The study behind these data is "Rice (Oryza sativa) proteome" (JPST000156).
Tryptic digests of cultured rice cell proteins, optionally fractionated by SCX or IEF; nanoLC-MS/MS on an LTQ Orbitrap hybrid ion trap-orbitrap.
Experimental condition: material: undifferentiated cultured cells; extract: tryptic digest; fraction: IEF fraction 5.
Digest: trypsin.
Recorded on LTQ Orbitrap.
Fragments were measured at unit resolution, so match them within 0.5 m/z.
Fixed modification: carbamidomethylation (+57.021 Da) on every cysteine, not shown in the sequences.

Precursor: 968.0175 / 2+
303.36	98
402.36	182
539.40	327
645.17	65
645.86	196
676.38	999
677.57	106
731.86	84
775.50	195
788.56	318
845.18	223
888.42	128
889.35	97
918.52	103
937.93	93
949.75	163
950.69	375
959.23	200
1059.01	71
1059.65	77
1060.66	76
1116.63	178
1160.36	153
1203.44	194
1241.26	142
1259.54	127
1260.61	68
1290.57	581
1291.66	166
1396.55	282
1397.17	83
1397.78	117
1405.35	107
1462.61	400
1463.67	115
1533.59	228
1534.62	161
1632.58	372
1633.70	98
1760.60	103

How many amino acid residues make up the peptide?
A total of 19 residues.

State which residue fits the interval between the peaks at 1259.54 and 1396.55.
The interval measures 137.01 and matches histidine (H), residue mass 137.06.

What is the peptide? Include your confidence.
VFLIGDSSGGNLVHHVGAR
Probability: 0.99

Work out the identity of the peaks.
676.38 y(6); 1290.57 y(13); 1462.61 y(15); 1632.58 b(16); 539.40 y(5); 788.56 y(16)²⁺; 1396.55 b(14); 1533.59 b(15); 845.18 y(17)²⁺ or b(17)²⁺; 959.23 precursor-H2O²⁺; 645.86 y(13)²⁺; 775.50 y(7); 1203.44 y(12); 402.36 y(4); 1116.63 y(11); 1291.66 y(13)+i; 1534.62 b(15)+i; 1160.36 b(12); 888.42 y(8); 1259.54 b(13); 1463.67 y(15)+i; 1405.35 y(14); 677.57 y(6)+i; 918.52 y(18)²⁺; 1760.60 b(18); 303.36 y(3); 1633.70 b(16)+i; 731.86 y(15)²⁺; 1059.65 y(10); 1260.61 b(13)+i; 645.17 b(6)